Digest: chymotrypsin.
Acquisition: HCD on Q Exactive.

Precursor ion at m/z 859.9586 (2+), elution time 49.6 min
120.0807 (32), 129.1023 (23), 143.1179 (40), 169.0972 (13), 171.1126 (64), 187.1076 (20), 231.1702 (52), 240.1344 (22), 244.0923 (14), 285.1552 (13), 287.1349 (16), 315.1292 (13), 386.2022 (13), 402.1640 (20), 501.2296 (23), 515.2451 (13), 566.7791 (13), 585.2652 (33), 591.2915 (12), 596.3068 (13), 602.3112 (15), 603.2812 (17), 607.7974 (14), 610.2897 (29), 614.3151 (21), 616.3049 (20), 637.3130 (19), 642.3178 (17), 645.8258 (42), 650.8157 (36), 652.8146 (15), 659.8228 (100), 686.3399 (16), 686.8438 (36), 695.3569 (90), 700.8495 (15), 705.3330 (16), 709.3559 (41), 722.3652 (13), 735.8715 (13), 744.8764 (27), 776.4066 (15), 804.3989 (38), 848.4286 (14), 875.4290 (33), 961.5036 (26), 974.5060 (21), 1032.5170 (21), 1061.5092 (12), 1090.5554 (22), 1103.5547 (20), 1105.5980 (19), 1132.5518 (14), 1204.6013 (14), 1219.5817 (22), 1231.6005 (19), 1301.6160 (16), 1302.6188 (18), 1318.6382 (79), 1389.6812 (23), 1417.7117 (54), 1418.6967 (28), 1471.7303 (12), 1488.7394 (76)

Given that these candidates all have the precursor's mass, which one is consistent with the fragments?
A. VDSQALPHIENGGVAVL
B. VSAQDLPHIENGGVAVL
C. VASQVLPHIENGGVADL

The answer is B. How many b and y ions does each candidate match? 14 for A, 16 for B and 2 for C.

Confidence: confident, 99%
Explained peaks: b13(2+) = 659.82 | b13 = 1318.64 | b15 = 1488.74 | internal-VA = 171.11 | b14 = 1417.71 | y2 = 231.17 | b14(2+) = 709.36 | internal-VA-CO = 143.12 | b13-H2O(2+) = 650.82 | b15(2+) = 744.88 | b9 = 961.50 | b5 = 501.23 | b3-H2O = 240.13 | b10 = 1090.56 | b6 = 614.32 | internal-SAQD = 402.16 | b2 = 187.11 | y11 = 1105.60 | b13-NH3 13C = 1302.62 | b13-NH3 = 1301.62 | internal-SAQ = 287.13 | b14-NH3(2+) = 700.85 | b8 = 848.43 | internal-QD = 244.09 | b11 = 1204.60 | internal-GGVA = 285.16 | b6-H2O = 596.31 | b4 = 386.20 | b15-H2O(2+) = 735.87 | internal-AQD = 315.13 | b2-H2O = 169.10 | b15-NH3 = 1471.73 | internal-PHIEN = 591.29